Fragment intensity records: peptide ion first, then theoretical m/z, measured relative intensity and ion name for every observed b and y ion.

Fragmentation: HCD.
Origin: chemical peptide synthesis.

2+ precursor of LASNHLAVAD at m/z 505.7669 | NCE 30
134.045	61	y1
185.128	27	b2
205.082	100	y2
304.150	6	y3
318.677	4	b6(2+)
354.195	20	b7(2+)
403.730	8	b8(2+)
439.248	2	b9(2+)
523.262	41	b5
636.346	22	b6
707.383	88	b7
806.452	71	b8
826.405	16	y8
877.489	14	b9
897.442	10	y9

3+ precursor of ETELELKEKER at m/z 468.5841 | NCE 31
175.119	29	y1
216.632	7	y3(2+)
231.098	24	b2
281.153	6	y4(2+)
304.162	25	y2
360.140	12	b3
422.227	3	b7(2+)
432.257	69	y3
473.224	11	b4
561.299	100	y4
615.317	2	b10(2+)
637.851	1	y10(2+)
715.351	2	b6
843.446	7	b7
972.488	3	b8

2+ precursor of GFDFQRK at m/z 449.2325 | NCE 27
147.113	3	y1
205.097	27	b2
289.674	19	y4(2+)
303.214	6	y2
320.124	18	b3
347.188	32	y5(2+)
420.722	22	y6(2+)
431.272	18	y3
578.341	43	y4
693.368	100	y5
751.352	3	b6

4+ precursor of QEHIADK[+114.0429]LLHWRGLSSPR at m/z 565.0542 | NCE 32
175.119	5	y1
258.108	4	b2
272.172	4	y2
359.204	2	y3
365.865	15	y9(3+)
386.725	6	y7(2+)
395.167	7	b3
403.560	5	y10(3+)
441.254	5	y11(3+)
446.236	9	y4
479.764	37	y8(2+)
508.251	4	b4
521.967	17	y12(3+)
548.294	100	y9(2+)
559.320	7	y5
560.309	12	y13(3+)
583.988	32	y14(3+)
604.836	98	y10(2+)
616.341	10	y6
621.683	25	y15(3+)
661.378	63	y11(2+)
667.369	33	y16(3+)
694.315	9	b6
710.384	5	y17(3+)
782.447	15	y12(2+)
839.960	15	y13(2+)
875.479	33	y14(2+)
932.021	7	y15(2+)

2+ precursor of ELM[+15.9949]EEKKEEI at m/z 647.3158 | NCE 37
132.102	34	y1
243.134	100	b2
390.169	16	b3
452.726	6	b7(2+)
517.247	13	b8(2+)
518.282	52	y4
519.212	3	b4
526.252	34	y8(2+)
581.768	17	b9(2+)
582.794	9	y9(2+)
646.377	48	y5
775.420	28	y6
904.444	37	b7
1033.487	9	b8
1051.498	20	y8
1162.530	2	b9

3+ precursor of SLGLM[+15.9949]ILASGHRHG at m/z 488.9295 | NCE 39
201.123	35	b2
213.098	17	y2
253.633	3	y4(2+)
258.145	19	b3
282.143	4	y5(2+)
325.660	9	y6(2+)
361.178	12	y7(2+)
369.199	14	y3
417.720	14	y8(2+)
474.262	7	y9(2+)
506.258	11	y4
547.780	6	y10(2+)
563.280	27	y5
632.833	4	y12(2+)
650.312	57	y6
721.349	100	y7
834.433	70	y8
947.517	26	y9

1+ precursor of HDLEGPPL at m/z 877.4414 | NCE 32
229.155	21	y2
253.093	98	b2
326.207	100	y3
366.177	54	b3
383.229	19	y4
495.220	89	b4
552.241	74	b5
625.356	6	y6
649.294	23	b6
746.347	7	b7

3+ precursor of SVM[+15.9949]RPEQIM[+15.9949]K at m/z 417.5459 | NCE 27
147.113	5	y1
187.108	15	b2
245.626	1	b4(2+)
294.148	7	y2
407.232	3	y3
422.703	1	b7(2+)
459.247	10	y7(2+)
532.765	100	y8(2+)
535.291	2	y4
582.299	9	y9(2+)
761.386	3	y6
844.398	1	b7